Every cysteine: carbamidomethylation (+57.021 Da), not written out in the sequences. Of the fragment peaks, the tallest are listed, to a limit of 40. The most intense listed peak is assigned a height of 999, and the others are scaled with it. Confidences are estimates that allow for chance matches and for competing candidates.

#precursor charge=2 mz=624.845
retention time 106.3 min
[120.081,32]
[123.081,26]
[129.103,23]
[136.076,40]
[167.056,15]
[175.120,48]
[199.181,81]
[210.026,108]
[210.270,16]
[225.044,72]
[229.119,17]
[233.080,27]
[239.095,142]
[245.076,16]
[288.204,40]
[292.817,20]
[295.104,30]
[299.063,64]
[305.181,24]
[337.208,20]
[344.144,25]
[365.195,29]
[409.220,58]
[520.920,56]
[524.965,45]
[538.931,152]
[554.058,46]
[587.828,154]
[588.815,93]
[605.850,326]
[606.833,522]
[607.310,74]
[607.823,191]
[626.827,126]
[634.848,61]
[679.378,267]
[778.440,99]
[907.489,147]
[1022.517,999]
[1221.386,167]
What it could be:
- LLDEVYVELR	99%
Modifications: none; Monoisotopic mass: 1247.6762 Da; Intensity explained: 39%; Bond coverage: 6 of 9; Order not shown by the fragments: Y6-E8
Marked peaks: 175.12 y1 | 288.20 y2 | 679.38 y5 | 778.44 y6 | 907.49 y7 | 1022.52 y8 | 199.18 a2 | 344.14 int(DEV) | 136.08 immonium Y

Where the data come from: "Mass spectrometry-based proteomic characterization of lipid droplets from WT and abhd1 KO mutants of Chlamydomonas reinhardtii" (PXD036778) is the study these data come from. Sample source (organism): Chlamydomonas reinhardtii. Lipid droplets isolated by sucrose gradient flotation from French-press lysed N-starved cells, detergent and salt washed, trypsin digested, nanoLC-MS/MS on Q Exactive HF, label-free. Recorded for this sample: material: isolated lipid droplets; treatment: nitrogen starvation; genotype: wild type. Proteins were digested with trypsin. For these measurements the instrument was Q Exactive HF.